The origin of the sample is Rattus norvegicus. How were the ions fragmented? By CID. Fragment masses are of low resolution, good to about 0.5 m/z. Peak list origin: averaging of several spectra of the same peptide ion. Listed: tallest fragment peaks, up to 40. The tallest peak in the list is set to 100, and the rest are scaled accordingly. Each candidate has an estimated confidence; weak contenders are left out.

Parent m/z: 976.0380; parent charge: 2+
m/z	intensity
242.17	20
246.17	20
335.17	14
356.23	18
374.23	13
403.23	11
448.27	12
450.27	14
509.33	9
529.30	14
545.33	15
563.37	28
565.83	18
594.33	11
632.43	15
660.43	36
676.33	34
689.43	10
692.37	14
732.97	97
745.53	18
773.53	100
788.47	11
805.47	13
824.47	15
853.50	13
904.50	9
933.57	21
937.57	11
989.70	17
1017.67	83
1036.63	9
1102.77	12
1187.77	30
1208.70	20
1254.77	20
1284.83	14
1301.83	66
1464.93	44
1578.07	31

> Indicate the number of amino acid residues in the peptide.
A total of 18 residues.

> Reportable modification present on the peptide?
Modifications to report: none.

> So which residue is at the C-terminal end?
Asparagine (N).

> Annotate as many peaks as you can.
y2 +LN = 246.17; y3 +Q = 374.23; b6 = 563.37; b7 +P = 660.43; b8 +L = 773.53; b10 +PF = 1017.67; b12 +IG = 1187.77; b13 +N = 1301.83; b14 +Y = 1464.93; b15 +L = 1578.07; y3-H2O = 356.23; b6-H2O = 545.33; b13-NH3 = 1284.83; a8 = 745.53; a10 = 989.70; a11 = 1102.77; a7 or y5-H2O = 632.43

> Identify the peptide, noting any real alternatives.
LPPGPTPLPFIGNYLQLN
How sure: 98%

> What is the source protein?
Cytochrome P450 2A1 (Cyp2a1, P11711), residues 32 to 49; number of other genes with the same peptide: 2.

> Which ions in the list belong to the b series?
b6, b7, b8, b10, b12, b13, b14 and b15.